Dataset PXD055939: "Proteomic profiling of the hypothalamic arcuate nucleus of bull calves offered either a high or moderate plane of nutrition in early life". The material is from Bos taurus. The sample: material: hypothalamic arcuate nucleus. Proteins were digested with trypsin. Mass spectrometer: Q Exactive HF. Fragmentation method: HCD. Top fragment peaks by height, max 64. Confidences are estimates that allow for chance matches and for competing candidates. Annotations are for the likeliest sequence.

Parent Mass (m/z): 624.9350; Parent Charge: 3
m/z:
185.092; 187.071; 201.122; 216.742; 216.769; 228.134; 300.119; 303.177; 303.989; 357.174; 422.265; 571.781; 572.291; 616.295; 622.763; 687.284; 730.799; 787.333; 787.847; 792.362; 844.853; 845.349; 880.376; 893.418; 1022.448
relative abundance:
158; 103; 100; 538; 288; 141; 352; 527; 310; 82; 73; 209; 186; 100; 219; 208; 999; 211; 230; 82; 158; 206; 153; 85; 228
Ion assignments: 185.09 b2 | 187.07 internal-AD | 201.12 internal-IS | 300.12 b3 | 303.18 y2 | 622.76 y11^2 | 687.28 y12^2 | 730.80 y13^2 | 787.33 y14^2 | 844.85 y15^2 | 845.35 y15^2+i | 880.38 y16^2
Peptide: (ac)-AADISESGGHDC(cam)RGDQR
Probability correct: 90%
Other contenders: none
Theoretical neutral mass: 1871.7817 Da | Matched intensity: 57% | Backbone bonds with an ion: 7 of 16 | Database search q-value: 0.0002 | From protein: Density-regulated protein (DENR, Q2HJ47) | Measured neutral mass: 1871.783 Da